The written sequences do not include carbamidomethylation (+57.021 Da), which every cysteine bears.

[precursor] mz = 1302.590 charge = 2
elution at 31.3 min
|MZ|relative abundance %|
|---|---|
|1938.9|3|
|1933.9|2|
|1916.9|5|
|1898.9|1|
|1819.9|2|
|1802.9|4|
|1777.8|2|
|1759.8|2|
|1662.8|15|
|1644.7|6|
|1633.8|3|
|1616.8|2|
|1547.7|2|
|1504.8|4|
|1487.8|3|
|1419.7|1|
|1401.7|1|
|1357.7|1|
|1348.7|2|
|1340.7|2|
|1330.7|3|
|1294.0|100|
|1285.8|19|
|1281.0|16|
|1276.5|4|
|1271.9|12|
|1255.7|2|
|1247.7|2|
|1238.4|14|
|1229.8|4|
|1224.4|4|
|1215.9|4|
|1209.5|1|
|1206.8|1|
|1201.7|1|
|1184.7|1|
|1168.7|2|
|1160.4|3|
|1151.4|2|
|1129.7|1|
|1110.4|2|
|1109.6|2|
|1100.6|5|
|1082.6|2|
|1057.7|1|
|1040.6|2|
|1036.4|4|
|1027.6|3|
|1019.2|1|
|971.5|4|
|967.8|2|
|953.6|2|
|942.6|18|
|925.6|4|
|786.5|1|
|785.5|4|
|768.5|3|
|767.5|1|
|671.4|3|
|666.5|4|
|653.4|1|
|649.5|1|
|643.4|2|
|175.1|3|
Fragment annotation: 175.1 (y1 +R) | 666.5 (y5) | 942.6 (y7 +FE) | 1057.7 (y8 +D) | 1504.8 (y12) | 1633.8 (y13 +E) | 1160.4 (y19^2) | 1238.4 (y21^2 +GV) | 671.4 (b6) | 785.5 (b7 +N) | 971.5 (b9 +GE) | 1100.6 (b10 +E) | 1247.7 (b11 +F) | 1348.7 (b12 +T) | 1547.7 (b14 +AQ) | 1662.8 (b15 +D) | 1938.9 (b17 +FE) | 925.6 (y7-NH3) | 1040.6 (y8-NH3) | 1487.8 (y12-NH3) | 1616.8 (y13-NH3) | 1802.9 (y15-NH3) | 1916.9 (y16-NH3) | 653.4 (b6-H2O) | 768.5 (b7-NH3) | 953.6 (b9-H2O) | 1082.6 (b10-H2O) | 1330.7 (b12-H2O) | 1644.7 (b15-H2O) | 1294.0 (p-H2O^2) | 786.5 (b7+i)
Plausible peptides: {"EGVTFHNGEEFTAQDFEATYRR": "99%"}
Modified residues: none | Chemical formula: C114H162N32O39 | Monoisotopic mass: 2603.1677 Da | Share of listed intensity explained: 67% | Bond coverage: 12 of 21 | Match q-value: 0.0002

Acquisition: Sample conditions: run type: fraction series; organism: Candidatus Nanohaloarchaeum antarcticus with Halorubrum lacusprofundi (enrichment co-culture); material: cells (whole cell protein extract); extract: SDS-PAGE gel slice, in-gel trypsin digest; fraction: gel slice 52-95 kDa. The peptides come from proteins digested with trypsin. What were the spectra measured on? Orbitrap Fusion Lumos. Fragment tolerance: 0.5 m/z.